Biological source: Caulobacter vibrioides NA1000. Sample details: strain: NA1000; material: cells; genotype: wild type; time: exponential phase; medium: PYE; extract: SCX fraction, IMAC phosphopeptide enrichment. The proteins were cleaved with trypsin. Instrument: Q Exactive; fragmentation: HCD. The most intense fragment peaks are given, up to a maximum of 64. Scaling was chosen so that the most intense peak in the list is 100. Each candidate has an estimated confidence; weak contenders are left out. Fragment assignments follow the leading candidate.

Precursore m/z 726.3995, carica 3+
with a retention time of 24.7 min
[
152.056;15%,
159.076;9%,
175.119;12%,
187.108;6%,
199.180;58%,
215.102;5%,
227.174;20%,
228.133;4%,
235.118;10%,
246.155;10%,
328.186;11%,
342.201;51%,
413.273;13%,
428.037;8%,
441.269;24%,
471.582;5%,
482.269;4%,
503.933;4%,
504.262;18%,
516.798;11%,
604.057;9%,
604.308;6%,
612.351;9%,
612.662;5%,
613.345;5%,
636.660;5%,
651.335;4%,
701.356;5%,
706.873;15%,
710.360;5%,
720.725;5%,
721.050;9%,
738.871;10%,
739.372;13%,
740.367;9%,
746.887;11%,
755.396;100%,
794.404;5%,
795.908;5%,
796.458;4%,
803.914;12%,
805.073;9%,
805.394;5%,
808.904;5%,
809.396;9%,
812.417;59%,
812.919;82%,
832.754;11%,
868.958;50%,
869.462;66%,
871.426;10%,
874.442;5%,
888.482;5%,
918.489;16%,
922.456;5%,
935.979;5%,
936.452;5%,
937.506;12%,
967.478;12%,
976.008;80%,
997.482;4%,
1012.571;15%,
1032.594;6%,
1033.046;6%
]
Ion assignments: 175.119 = y(1), 1032.594 = y(9), 516.798 = y(9)++, 706.873 = y(12)++, 755.396 = y(13)++, 812.417 = y(14)++, 868.958 = y(15)++, 918.489 = y(16)++, 612.662 = y(16)+++, 976.008 = y(17)++, 227.174 = b(2), 342.201 = b(3), 441.269 = b(4), 746.887 = y(13)-NH3++, 199.180 = a(2), 413.273 = a(4), 720.725 = p-NH3+++, 187.108 = int DV-CO, 215.102 = int DV, 228.133 = int LN, 235.118 = int PH, 328.186 = int IDV, 812.919 = y(14)++ isotope, 869.462 = y(15)++ isotope
Best candidate: LIDVLNPHNEPGRLTLYGR [good]
Modifications: none
Elemental formula: C97H157N29O28
Calculated monoisotopic mass: 2176.1753 Da
Intensity explained: 70%
Backbone bonds with an ion: 8 of 18
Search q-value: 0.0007
Source protein: Phospho-2-dehydro-3-deoxyheptonate aldolase (CCNA_02385, A0A0H3CBY3)
Location: 305-323
Observed mass: 2176.177 Da
Residues whose order the peaks leave open: H8-E10, P11-G18